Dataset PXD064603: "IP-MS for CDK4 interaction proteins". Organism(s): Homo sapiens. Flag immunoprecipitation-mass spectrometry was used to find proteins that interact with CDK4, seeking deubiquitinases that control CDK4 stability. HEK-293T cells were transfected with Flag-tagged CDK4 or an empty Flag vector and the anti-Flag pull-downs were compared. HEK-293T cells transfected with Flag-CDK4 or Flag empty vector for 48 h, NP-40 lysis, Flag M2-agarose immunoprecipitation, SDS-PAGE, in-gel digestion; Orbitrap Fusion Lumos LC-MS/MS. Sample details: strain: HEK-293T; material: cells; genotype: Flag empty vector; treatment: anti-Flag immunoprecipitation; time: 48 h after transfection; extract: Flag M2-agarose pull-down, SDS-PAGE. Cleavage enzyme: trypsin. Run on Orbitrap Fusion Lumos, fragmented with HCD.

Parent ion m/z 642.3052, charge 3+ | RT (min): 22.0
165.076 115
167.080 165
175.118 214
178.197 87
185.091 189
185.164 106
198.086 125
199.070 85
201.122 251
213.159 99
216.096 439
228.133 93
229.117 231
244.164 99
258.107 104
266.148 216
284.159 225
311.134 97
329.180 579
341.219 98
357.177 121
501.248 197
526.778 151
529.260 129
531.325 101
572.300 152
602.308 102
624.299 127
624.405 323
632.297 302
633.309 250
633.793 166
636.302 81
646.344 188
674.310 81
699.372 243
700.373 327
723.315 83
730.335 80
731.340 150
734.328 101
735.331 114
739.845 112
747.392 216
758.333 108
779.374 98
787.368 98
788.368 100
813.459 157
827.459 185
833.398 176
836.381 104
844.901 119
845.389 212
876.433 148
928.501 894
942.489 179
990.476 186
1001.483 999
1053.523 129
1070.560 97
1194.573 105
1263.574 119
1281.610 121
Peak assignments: y11-H2O++ at 632.30 | a2 at 201.12 | b2 at 229.12 | y6 at 747.39 | y1 at 175.12 | y5 at 646.34 | y8 at 990.48 | b6 at 731.34 | y7 at 876.43 | y11 at 1281.61 | y11-H2O at 1263.57 | y12++ at 735.33 | y10 at 1194.57 | y4 at 531.33 | b7 at 788.37 | precursor-H2O+++ at 636.30
Peptide matches:
1. IDINM(cam)SGFNETDDLKR	probable
Modified residues: carbamidomethylation on M5 | Backbone bonds with an ion: 11 of 15 | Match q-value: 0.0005 | Source protein: Plastin-3 (PLS3, P13797) | Neutral mass: 1923.894 Da